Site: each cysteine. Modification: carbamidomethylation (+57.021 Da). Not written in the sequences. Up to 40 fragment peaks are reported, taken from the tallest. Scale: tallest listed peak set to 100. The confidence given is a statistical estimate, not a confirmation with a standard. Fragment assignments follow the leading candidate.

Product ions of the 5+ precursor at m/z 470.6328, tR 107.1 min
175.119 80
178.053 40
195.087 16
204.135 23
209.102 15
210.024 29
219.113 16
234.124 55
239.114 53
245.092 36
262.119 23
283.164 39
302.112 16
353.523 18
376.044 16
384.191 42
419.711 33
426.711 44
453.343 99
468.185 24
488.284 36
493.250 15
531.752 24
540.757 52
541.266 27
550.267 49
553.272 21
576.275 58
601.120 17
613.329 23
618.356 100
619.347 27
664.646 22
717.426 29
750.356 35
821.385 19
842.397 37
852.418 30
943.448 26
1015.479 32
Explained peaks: 175.119 = y1 +R; 283.164 = y4(2+) +AYR; 384.191 = y6(2+) +SD; 419.711 = y7(2+) +A; 493.250 = y8(2+) +F; 550.267 = y9(2+) +N; 239.114 = b2 +HT; 468.185 = b4 +ND; 540.757 = b9(2+); 576.275 = b10(2+) +A; 750.356 = y6-NH3; 821.385 = y7-NH3; 541.266 = y9-H2O(2+); 531.752 = b9-H2O(2+)
What it could be:
  HTNDERLVDAVNFASDAYRR [confident, 99%]
Modified residues: none
Chemical formula: C99H153N33O34
Monoisotopic mass: 2348.1258 Da
Precursor error: +0.8 ppm
Cleavages seen: 10 of 19
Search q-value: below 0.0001
Measured neutral mass: 2348.128 Da
Order taken from the database: H1-T2, N3-D4, E5-D9, S15-D16, A17-R19

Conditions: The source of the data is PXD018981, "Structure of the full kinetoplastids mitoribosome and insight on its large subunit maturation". Organisms in this study: Leishmania tarentolae and Trypanosoma cruzi cruzi. Digest: trypsin. The fragmentation method was HCD, and the measurements were made on Q Exactive.